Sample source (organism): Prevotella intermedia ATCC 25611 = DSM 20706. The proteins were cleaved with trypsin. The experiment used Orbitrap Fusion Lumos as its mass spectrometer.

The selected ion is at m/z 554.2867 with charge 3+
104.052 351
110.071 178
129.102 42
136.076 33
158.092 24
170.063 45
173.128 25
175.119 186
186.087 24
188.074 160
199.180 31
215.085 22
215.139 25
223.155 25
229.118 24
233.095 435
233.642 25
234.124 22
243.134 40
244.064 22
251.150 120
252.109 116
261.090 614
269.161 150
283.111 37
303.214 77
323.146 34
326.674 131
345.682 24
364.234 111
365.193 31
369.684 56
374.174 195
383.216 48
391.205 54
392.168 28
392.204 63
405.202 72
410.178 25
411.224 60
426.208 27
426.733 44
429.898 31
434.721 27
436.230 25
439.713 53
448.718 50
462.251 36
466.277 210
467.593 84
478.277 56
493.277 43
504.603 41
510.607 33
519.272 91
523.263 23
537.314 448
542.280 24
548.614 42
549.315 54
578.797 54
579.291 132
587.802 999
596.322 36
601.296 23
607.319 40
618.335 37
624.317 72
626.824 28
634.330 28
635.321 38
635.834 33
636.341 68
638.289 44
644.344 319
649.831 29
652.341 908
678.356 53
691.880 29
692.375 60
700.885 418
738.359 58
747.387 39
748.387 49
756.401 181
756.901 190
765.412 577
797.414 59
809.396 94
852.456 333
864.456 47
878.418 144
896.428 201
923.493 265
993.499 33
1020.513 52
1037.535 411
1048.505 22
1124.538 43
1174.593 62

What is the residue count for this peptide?
Residues: 14.

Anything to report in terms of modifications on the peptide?
No.

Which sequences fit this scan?
MELLHNASIDAYKR
Reliability: 99%

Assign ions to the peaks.
y10 2+ at 587.802; y5 at 652.341; b2 at 261.090; y4 at 537.314; a2 at 233.095; y12 2+ at 700.885; y9 at 1037.535; immonium M at 104.052; y7 at 852.456; y11 2+ at 644.344; y8 at 923.493; y3 at 466.277; b8 at 896.428; b3 at 374.174; y13-NH3 2+ at 756.901; y1 at 175.119; y13-H2O 2+ at 756.401; immonium H at 110.071; y4 2+ at 269.161; b8-H2O at 878.418; y10-NH3 2+ at 579.291; y5 2+ at 326.674; LH internal at 251.150; HN internal at 252.109; LLH internal at 364.234; b7 at 809.396; y9 2+ at 519.272; y12 3+ at 467.593; y2 at 303.214; b5 at 624.317; b7 2+ at 405.202; y10 at 1174.593; y12-NH3 2+ at 692.375; b6 at 738.359; LLHN internal at 478.277; b6 2+ at 369.684; y10-H2O 2+ at 578.797; b8-H2O 2+ at 439.713; y9-NH3 at 1020.513; b8 2+ at 448.718; y6 2+ at 383.216; y7 2+ at 426.733; ELLH internal at 493.277; b10 at 1124.538; precursor-NH3 3+ at 548.614; EL internal at 243.134; y5-NH3 at 635.321; a5 at 596.322; y8 2+ at 462.251; HNA internal at 323.146; y13 3+ at 510.607; immonium Y at 136.076; y11-NH3 2+ at 635.834; LHN internal at 365.193; y11 3+ at 429.898; y12-H2O 2+ at 691.880; y5-H2O at 634.330; y3 2+ at 233.642; LHNA internal at 436.230; HNAS internal at 410.178; EL-CO internal at 215.139; LH-CO internal at 223.155; NA internal at 186.087; ID internal at 229.118; y1-NH3 at 158.092